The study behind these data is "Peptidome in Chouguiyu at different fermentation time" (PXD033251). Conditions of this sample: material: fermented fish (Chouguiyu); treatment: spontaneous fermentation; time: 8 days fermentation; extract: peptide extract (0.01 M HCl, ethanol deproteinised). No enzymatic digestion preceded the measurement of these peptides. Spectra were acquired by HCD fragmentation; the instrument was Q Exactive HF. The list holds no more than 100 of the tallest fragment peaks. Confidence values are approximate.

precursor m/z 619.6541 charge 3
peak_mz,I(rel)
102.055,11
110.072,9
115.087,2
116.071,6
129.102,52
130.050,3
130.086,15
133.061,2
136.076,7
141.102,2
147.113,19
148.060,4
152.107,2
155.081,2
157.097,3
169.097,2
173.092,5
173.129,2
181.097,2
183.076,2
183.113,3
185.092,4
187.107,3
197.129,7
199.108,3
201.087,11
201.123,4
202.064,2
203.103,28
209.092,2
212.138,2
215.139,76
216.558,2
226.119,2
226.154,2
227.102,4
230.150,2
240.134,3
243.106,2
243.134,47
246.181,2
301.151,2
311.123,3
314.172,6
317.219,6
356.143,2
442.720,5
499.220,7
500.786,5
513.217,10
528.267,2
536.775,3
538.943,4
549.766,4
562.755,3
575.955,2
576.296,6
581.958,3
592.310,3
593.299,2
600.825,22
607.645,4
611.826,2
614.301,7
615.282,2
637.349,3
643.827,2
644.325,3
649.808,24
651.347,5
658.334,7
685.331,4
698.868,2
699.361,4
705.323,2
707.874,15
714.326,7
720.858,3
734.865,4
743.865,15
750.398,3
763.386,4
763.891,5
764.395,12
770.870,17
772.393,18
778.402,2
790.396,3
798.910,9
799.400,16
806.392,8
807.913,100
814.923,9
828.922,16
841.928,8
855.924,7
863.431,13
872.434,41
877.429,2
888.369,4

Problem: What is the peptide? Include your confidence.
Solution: LEAEVDAEQRRGADAVK, probability 0.99

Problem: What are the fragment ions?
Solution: imm E at 102.06, y1-H2O at 129.10, y1-NH3 at 130.09, y1 at 147.11, EA-CO internal at 173.09, EA-H2O internal at 183.08, EA internal at 201.09, a2 at 215.14, b2 at 243.13, y2 at 246.18, b3 at 314.17, y3 at 317.22, y9++ at 500.79, y15+++ at 538.94, y16+++ at 581.96, y11-NH3++ at 592.31, y11++ at 600.83, y12++ at 658.33, y13-H2O++ at 698.87, y13-NH3++ at 699.36, y13++ at 707.87, y14-H2O++ at 763.39, y14-H2O++ 13C at 763.89, b14++ at 770.87, y14++ at 772.39, y15-H2O++ at 798.91, y15-NH3++ at 799.40, b15++ at 806.39, y15++ at 807.91, b16++ at 855.92, y16-H2O++ at 863.43, y16++ at 872.43